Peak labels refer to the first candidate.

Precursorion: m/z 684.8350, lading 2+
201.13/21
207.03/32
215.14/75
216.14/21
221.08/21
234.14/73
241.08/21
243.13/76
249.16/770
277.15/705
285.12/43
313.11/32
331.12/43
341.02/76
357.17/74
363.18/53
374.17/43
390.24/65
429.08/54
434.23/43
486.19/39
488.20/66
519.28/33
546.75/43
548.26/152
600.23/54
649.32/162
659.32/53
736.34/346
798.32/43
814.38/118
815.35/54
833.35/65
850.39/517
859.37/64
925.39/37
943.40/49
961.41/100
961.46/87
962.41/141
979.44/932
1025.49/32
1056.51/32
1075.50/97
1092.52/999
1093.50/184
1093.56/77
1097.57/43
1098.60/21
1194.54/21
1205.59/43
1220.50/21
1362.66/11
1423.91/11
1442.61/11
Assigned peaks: int IE-CO (215.14), y2-H2O (216.14), y2 (234.14), int IE (243.13), a2 (249.16), b2 (277.15), int ENS-H2O (313.11), int ENS (331.12), y3 (363.18), int STNA (374.17), b3 (390.24), y4 (434.23), b4 (519.28), y10++ (546.75), y5 (548.26), y6 (649.32), y7 (736.34), y8-NH3 (833.35), y8 (850.39), y9-H2O (961.41), y9-NH3 (962.41), y9 (979.44), y10-NH3 (1075.50), y10 (1092.52), y11 (1205.59)
Possible identities:
1) YLIENSTNAESK (confidence 99%)
PTMs: none; Chemical formula: C58H93N15O23; Precursor error: -1.0 ppm; Share of listed intensity explained: 79%; Bond coverage: 10 of 11; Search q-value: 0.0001

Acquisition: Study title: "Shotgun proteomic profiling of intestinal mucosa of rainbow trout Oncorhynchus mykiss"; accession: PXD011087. Sampled organism(s): Oncorhynchus mykiss. The sample: material: posterior intestinal mucosa; treatment: mock exposure (sterile tryptic soya broth); time: 3 days post exposure; extract: FASP tryptic digest. Digest: trypsin. The instrument used was TripleTOF 5600.